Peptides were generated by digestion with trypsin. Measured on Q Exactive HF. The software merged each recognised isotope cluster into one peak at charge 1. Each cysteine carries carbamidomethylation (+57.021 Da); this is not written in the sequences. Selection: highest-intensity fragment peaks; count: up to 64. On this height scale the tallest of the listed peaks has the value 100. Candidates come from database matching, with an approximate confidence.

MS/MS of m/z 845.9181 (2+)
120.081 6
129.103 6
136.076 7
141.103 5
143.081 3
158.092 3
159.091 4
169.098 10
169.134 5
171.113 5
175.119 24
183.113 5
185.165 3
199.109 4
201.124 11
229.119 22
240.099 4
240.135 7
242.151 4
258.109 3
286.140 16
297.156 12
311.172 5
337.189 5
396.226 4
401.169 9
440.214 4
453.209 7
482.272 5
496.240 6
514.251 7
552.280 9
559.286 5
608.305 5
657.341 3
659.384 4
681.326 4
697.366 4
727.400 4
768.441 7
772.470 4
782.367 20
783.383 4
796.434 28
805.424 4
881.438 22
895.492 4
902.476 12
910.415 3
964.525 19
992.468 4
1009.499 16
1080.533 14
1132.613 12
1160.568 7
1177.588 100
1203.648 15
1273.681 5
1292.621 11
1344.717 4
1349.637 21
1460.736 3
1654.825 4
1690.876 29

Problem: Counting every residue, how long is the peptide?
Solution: The peptide has 15 residues.

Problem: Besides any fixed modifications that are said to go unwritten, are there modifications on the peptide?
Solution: No modification to report.

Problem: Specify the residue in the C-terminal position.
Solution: Arginine, written R.

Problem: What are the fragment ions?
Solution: {"175.119": "y1 +R", "453.209": "y3 +YD", "552.280": "y4 +V", "681.326": "y5 +E", "782.367": "y6 +T", "881.438": "y7 +V", "1009.499": "y8 +Q", "1080.533": "y9 +A", "1177.588": "y10 +P", "1292.621": "y11 +D", "1349.637": "y12 +G", "229.119": "b2 +LD", "514.251": "b5 +IGD", "158.092": "y1-NH3", "992.468": "y8-NH3", "1160.568": "y10-NH3", "496.240": "b5-H2O", "201.124": "a2", "141.103": "internal PA-CO", "169.098": "internal PA", "171.113": "internal IG", "286.140": "internal DIG", "297.156": "internal PAQ", "396.226": "internal PAQV", "401.169": "internal DIGD", "136.076": "immonium Y"}

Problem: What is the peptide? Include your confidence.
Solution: LDIGDPAQVTEVYDR
Estimated probability: 0.99
Other candidates: nothing close

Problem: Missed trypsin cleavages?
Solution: Zero missed sites.

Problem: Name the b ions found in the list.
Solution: b2 and b5.